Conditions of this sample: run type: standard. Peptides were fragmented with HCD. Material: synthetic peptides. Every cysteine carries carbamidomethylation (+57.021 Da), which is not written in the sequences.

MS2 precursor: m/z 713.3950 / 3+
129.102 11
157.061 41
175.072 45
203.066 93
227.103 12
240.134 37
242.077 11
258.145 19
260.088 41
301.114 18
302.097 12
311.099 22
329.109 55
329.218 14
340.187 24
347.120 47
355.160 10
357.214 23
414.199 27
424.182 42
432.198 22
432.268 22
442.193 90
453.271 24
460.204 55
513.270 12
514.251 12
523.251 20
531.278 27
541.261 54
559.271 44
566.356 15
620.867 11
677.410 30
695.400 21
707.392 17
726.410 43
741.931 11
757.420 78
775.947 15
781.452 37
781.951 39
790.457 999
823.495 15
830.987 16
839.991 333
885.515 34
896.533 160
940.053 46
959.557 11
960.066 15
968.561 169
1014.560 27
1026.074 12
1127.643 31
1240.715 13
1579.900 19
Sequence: SDGSLVPELLLEKPLDREK (firm, 99%)
Theoretical neutral mass: 2137.1630 Da
Precursor mass error: +0.1 ppm
Explained intensity: 88%
Cleavages seen: 13 of 18
Observed mass: 2137.163 Da
Assignments: 129.102 [y1-H2O] | 175.072 [a2] | 203.066 [b2] | 227.103 [internal PE] | 242.077 [b3-H2O] | 258.145 [y2-H2O] | 260.088 [b3] | 329.109 [b4-H2O] | 340.187 [internal PEL] | 347.120 [b4] | 357.214 [internal GSLV] | 442.193 [b5-H2O] | 453.271 [internal PELL] | 460.204 [b5] | 531.278 [a6] | 541.261 [b6-H2O] | 559.271 [b6] | 566.356 [internal PELLL] | 620.867 [y10 2+] | 677.410 [y11 2+] | 695.400 [internal PELLLE] | 707.392 [precursor-H2O 3+] | 741.931 [y12 2+] | 757.420 [y6] | 781.452 [y13-H2O 2+] | 781.951 [y13-NH3 2+] | 790.457 [y13 2+] | 830.987 [y14-H2O 2+] | 839.991 [y14 2+] | 885.515 [y7] | 896.533 [y15 2+] | 940.053 [y16 2+] | 959.557 [y17-H2O 2+] | 960.066 [y17-H2O 2+ M+1] | 968.561 [y17 2+] | 1014.560 [y8] | 1026.074 [y18 2+] | 1127.643 [y9] | 1579.900 [y13]